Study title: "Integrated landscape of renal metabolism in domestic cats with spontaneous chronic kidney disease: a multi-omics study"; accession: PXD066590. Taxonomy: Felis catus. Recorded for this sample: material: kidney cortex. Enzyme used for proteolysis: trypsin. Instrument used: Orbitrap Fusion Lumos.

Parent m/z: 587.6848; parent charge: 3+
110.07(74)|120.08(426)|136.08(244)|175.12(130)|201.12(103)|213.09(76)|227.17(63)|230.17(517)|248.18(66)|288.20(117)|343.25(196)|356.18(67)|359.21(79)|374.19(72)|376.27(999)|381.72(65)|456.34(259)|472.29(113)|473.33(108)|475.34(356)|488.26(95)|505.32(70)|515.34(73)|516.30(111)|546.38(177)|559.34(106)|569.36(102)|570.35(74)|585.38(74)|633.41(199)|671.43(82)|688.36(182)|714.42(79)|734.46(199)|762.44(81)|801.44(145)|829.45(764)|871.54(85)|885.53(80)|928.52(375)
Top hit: [TMT6plex]-EILEDVVTSAVK[TMT6plex], 99%
PTMs: a TMT 6/10/11-plex tag on the N-terminus and a TMT 6/10/11-plex tag on K12 | Chemical formula: C73[13C]8H139N15[15N]2O25 | Error: -0.6 ppm | Share of listed intensity explained: 56% | Backbone bonds with an ion: 11 of 11 | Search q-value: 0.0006 | Organism: Felis catus | Precursor neutral mass: 1760.033 Da
Fragment assignments:
- y1, 376.27
- b5, 829.45
- tag ion, 230.17
- b6, 928.52
- y2, 475.34
- y5, 734.46
- y4, 633.41
- y3, 546.38
- b2, 472.29
- int VT, 201.12
- b1, 359.21
- b4, 714.42
- b3, 585.38
- int IL, 227.17